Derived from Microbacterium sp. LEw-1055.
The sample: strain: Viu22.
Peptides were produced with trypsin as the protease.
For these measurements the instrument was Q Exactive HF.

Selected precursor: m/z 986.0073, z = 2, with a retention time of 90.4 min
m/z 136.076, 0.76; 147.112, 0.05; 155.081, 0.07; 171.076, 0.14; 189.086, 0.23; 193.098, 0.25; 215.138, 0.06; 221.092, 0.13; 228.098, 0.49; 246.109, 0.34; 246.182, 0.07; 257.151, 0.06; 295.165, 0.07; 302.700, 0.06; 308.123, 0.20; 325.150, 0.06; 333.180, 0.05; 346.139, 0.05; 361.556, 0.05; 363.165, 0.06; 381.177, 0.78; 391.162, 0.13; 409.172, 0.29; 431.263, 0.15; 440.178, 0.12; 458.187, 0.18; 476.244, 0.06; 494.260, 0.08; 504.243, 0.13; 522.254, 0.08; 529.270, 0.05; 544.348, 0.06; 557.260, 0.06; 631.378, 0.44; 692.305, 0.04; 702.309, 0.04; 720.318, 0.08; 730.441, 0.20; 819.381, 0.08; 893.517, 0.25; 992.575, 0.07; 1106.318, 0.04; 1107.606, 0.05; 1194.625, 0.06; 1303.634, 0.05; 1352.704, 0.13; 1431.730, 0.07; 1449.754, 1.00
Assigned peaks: 147.112 -> y1 | 246.182 -> y2 | 431.263 -> y4 | 544.348 -> y5 | 631.378 -> y6 | 730.441 -> y7 | 893.517 -> y8 | 992.575 -> y9 | 1107.606 -> y10 | 1194.625 -> y11 | 1352.704 -> y13 | 1449.754 -> y14 | 189.086 -> b2 | 246.109 -> b3 | 409.172 -> b4 | 522.254 -> b5 | 1431.730 -> y14-H2O | 171.076 -> b2-H2O | 228.098 -> b3-H2O | 391.162 -> b4-H2O | 504.243 -> b5-H2O | 381.177 -> a4 | 494.260 -> a5 | 155.081 -> internal PG | 193.098 -> internal GY-CO | 221.092 -> internal GY | 308.123 -> internal SGY | 458.187 -> internal PGTSD | 557.260 -> internal PGTSDV | 136.076 -> immonium Y
First choice: TSGYLPGTSDVYVSLGQVK
Confidence in the match: firm
PTMs: none
Error: +0.2 ppm
Bonds covered: 15 of 18
Neutral mass: 1970.000 Da